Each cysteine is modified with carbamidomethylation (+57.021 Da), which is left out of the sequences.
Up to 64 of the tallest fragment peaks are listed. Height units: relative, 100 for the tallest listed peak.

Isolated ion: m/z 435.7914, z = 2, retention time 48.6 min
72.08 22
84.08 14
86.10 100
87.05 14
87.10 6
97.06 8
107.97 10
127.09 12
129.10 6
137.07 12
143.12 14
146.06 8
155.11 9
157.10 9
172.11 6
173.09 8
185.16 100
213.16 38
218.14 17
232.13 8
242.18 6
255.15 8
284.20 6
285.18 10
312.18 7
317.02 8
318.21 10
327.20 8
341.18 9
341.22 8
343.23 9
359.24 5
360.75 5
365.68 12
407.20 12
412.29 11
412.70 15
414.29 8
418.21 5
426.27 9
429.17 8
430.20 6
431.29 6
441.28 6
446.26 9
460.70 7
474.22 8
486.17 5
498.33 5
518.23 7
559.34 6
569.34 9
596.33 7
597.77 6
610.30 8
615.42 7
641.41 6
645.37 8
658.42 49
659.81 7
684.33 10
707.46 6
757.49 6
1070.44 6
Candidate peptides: {"LVNLLKK(carb)": "45%", "LVNLLK(carb)K": "45%"}
Protein: DJ-1/PfpI domain-containing protein (L484_018673, W9S9W0)
Residues: 295-301
What each peak is, assuming the first:
72.08 22 imm V
84.08 14 ?
86.10 100 imm L/I
87.05 14 imm N
87.10 6 imm L/I isotope
97.06 8 ?
107.97 10 ?
127.09 12 ?
129.10 6 ?
137.07 12 ?
143.12 14 ?
146.06 8 ?
155.11 9 ?
157.10 9 ?
172.11 6 ?
173.09 8 y1-NH3
185.16 100 a2
213.16 38 b2
218.14 17 ?
232.13 8 ?
242.18 6 ?
255.15 8 ?
284.20 6 ?
285.18 10 ?
312.18 7 ?
317.02 8 ?
318.21 10 y2
327.20 8 b3
341.18 9 ?
341.22 8 ?
343.23 9 ?
359.24 5 ?
360.75 5 ?
365.68 12 ?
407.20 12 ?
412.29 11 ?
412.70 15 ?
414.29 8 ?
418.21 5 ?
426.27 9 ?
429.17 8 ?
430.20 6 ?
431.29 6 y3
441.28 6 ?
446.26 9 ?
460.70 7 ?
474.22 8 ?
486.17 5 ?
498.33 5 ?
518.23 7 ?
559.34 6 ?
569.34 9 ?
596.33 7 ?
597.77 6 ?
610.30 8 ?
615.42 7 ?
641.41 6 ?
645.37 8 ?
658.42 49 y5
659.81 7 ?
684.33 10 ?
707.46 6 ?
757.49 6 y6
1070.44 6 ?

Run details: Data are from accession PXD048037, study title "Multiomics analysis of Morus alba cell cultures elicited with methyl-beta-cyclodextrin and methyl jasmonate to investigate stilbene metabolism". organism=Morus alba. The sample: material: suspension culture cells; extract: total protein, phenol extraction, tryptic digest. For digestion, trypsin was used. Run on 6550 iFunnel Q-TOF LC/MS, fragmented with CID.